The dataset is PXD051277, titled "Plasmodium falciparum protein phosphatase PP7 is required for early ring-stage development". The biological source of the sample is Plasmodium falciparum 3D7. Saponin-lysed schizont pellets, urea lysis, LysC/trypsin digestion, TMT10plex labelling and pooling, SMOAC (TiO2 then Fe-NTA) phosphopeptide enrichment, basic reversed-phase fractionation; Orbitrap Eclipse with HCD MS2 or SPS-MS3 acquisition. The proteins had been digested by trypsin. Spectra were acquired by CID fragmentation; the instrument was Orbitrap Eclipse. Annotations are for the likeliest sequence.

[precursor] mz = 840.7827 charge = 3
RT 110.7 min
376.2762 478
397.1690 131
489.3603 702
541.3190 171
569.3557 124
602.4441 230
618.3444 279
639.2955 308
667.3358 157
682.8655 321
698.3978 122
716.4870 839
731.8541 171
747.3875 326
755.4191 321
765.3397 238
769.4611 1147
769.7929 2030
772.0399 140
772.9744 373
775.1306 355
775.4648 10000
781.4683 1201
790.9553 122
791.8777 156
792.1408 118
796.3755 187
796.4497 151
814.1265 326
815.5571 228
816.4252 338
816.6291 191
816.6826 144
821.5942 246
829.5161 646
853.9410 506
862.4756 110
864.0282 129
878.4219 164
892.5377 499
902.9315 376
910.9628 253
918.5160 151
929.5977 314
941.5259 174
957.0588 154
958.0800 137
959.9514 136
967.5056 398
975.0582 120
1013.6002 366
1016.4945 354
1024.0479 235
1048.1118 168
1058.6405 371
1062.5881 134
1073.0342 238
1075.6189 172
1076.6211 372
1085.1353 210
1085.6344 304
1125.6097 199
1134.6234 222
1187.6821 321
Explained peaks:
376.28,y1 +K[+229.1629]
489.36,y2 +L
602.44,y3 +I
716.49,y4 +N
815.56,y5 +V
929.60,y6 +N
1058.64,y7 +E
1187.68,y8 +E
772.97,y9^2 +K[+229.1629]
829.52,y10^2 +L
941.53,y12^2 +GS[+79.9663]
1062.59,y14^2 +LE
397.17,b1 +[+229.1629]-S[+79.9663]
639.30,b3 +LE
667.34,b7^2
731.85,b8^2 +E
796.38,b9^2 +E
902.93,b11^2 +NV
959.95,b12^2 +N
1016.49,b13^2 +I
1073.03,b14^2 +L
864.03,y11-H3PO4^2
892.54,y12-H3PO4^2
957.06,y13-H3PO4^2
1013.60,y14-H3PO4^2
541.32,b3-H3PO4
765.34,b5-H3PO4
878.42,b6-H3PO4
618.34,b7-H3PO4^2
682.87,b8-H3PO4^2
747.39,b9-H3PO4^2
853.94,b11-H3PO4^2
910.96,b12-H3PO4^2
967.51,b13-H3PO4^2
1024.05,b14-H3PO4^2
First choice: [+229.1629]-S[+79.9663]LEGS[+79.9663]LK[+229.1629]EENVNILK[+229.1629] - 0.99
Mass error: +0.2 ppm; Matched intensity: 36%; Backbone bonds with an ion: 12 of 14; Protein: Uracil-DNA glycosylase (PF3D7_1415000, Q8ILU6); Protein positions: 43-57; Species: Plasmodium falciparum